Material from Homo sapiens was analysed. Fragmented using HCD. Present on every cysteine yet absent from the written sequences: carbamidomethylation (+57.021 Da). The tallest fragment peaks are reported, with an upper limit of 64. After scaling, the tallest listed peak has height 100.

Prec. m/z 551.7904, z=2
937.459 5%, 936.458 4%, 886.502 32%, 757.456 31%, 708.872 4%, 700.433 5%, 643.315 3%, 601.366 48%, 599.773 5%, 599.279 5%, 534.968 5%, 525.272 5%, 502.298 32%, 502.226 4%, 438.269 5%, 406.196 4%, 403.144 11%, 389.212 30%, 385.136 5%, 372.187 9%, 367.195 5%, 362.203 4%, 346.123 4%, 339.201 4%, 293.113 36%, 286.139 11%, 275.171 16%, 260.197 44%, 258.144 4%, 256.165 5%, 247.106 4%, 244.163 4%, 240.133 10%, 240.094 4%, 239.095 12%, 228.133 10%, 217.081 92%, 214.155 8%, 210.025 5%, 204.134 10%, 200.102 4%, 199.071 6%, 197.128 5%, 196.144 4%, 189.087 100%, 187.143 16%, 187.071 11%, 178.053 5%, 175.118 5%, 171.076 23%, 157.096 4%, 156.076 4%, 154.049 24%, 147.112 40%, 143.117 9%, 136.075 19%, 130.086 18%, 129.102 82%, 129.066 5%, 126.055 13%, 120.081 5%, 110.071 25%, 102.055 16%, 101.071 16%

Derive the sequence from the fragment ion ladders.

Precursor: m/z 551.7904; charge: 2+; neutral mass: 1101.566 Da.

The y-ion series, read from the C-terminus, with a start of 19.018 (water plus a proton):
y1 147.112: +128.094 = K
y2 204.134: +57.022 = G
y3 275.171: +71.037 = A
y4 389.212: +114.041 = N
y5 502.298: +113.086 = L/I
y6 601.366: +99.068 = V
y7 700.433: +99.067 = V
y8 757.456: +57.023 = G
y9 886.502: +129.046 = E
Interval from the last y ion to the full peptide (MH+): 216.07 = a gap consistent with D + T, or E + S

Here is the b series, read from the N-terminus and starting from a proton (1.007):
b2 217.081: +216.074 = a gap consistent with D + T, or E + S
b3 346.123: +129.042 = E
b4 403.144: +57.021 = G

Reading, N- to C-terminus: [gap 216.074]EGVVLNAGK (unresolved stretches are given as masses). Each L may be isoleucine.

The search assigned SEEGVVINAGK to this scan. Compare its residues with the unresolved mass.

216.074 Da is SE, whose residues add up to 216.075.
Calculated mass 1101.567 Da; observed 1101.566 Da.

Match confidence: 99%
Peaks accounted for:
| m/z | ion |
|---|---|
| 189.087 | a2 |
| 217.081 | b2 |
| 129.102 | y1-H2O |
| 601.366 | y6 |
| 147.112 | y1 |
| 502.298 | y5 |
| 886.502 | y9 |
| 757.456 | y8 |
| 389.212 | y4 |
| 130.086 | y1-NH3 |
| 275.171 | y3 |
| 102.055 | immonium E |
| 101.071 | internal AG-CO |
| 187.071 | internal EG |
| 286.139 | internal EGV |
| 403.144 | b4 |
| 204.134 | y2 |
| 228.133 | internal IN |
| 372.187 | y4-NH3 |
| 199.071 | b2-H2O |
| 129.066 | internal AG |
| 700.433 | y7 |
| 256.165 | internal GVV |
| 385.136 | b4-H2O |
| 258.144 | y3-NH3 |
| 346.123 | b3 |
| 157.096 | internal GV |